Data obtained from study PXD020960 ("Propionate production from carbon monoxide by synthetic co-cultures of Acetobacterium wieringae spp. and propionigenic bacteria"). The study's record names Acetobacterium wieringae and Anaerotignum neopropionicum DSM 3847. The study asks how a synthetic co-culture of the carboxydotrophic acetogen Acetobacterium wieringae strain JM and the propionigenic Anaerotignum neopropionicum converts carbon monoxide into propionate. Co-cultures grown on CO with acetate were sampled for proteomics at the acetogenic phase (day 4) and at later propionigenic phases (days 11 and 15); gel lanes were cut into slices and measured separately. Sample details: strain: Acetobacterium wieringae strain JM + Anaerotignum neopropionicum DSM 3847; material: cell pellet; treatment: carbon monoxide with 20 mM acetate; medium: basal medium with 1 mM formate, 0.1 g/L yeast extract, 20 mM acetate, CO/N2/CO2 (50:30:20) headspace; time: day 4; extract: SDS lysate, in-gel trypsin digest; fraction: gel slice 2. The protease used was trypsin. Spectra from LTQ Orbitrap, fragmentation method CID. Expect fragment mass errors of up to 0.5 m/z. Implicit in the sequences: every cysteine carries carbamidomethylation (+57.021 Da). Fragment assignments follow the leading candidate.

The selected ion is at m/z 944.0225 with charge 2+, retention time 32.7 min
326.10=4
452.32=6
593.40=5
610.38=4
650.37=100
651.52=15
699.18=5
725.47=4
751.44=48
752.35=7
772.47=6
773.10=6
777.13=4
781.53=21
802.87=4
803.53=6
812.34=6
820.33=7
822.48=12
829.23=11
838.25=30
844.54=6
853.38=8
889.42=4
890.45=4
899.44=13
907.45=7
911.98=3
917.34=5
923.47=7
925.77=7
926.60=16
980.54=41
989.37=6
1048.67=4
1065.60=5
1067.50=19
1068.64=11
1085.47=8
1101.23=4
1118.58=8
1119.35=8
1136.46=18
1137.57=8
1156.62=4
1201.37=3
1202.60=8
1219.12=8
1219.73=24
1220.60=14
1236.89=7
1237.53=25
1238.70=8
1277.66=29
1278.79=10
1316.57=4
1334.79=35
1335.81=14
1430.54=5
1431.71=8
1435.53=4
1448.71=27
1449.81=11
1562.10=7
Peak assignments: 452.32 (y4); 650.37 (y6); 751.44 (y7); 822.48 (y8); 923.47 (y9); 980.54 (y10); 1067.50 (y11); 1277.66 (y13); 1448.71 (y15); 781.53 (y16²⁺); 838.25 (y17²⁺); 610.38 (b6); 907.45 (b9); 1065.60 (b11); 1431.71 (y15-NH3); 772.47 (y16-H2O²⁺); 593.40 (b6-NH3); 803.53 (b8-NH3); 1048.67 (b11-NH3); 1118.58 (b12-H2O); 1219.73 (b13-H2O); 1334.79 (y14 or b14); 651.52 (y6 13C); 752.35 (y7 13C); 1068.64 (y11 13C); 1220.60 (b13-H2O 13C); 1278.79 (y13 13C); 1449.81 (y15 13C)
Candidate: IVIINGPLSGTATPTGGRY
Match probability: 0.99
Elemental formula: C84H139N23O26; Precursor mass error: +2.3 ppm; Bond coverage: 11 of 18; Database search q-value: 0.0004; From protein: Aldehyde ferredoxin oxidoreductase family protein (FXB42_01365, A0A5D0WVH4); Order not fixed by the main ion series: I1-V2, N5-G6, P7-L8, P14-T15, G16-Y19